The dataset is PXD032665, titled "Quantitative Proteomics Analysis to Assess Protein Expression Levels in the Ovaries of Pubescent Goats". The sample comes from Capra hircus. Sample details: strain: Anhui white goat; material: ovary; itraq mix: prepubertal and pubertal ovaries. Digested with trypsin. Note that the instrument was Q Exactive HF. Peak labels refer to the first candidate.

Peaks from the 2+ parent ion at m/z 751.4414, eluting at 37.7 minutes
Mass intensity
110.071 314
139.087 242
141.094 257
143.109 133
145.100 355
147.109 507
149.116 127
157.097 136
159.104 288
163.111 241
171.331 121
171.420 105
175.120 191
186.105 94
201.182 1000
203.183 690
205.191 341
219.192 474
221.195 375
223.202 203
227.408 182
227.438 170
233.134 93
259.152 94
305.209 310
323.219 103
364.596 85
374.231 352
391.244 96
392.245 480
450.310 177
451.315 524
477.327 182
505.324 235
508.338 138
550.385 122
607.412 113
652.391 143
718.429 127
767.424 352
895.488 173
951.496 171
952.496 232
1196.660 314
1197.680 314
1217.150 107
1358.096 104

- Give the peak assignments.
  {"451.315": "y1 +K(+304.21)", "550.385": "y2 +V", "607.412": "y3 +G", "392.245": "b1 +(+304.21)-S", "505.324": "b2 +L", "652.391": "b3 +F", "767.424": "b4 +D", "895.488": "b5 +Q", "952.496": "b6 +G", "718.429": "y4-NH3", "477.327": "a2"}

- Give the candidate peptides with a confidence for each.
  (+304.21)-SLFDQGVK(+304.21) [99%]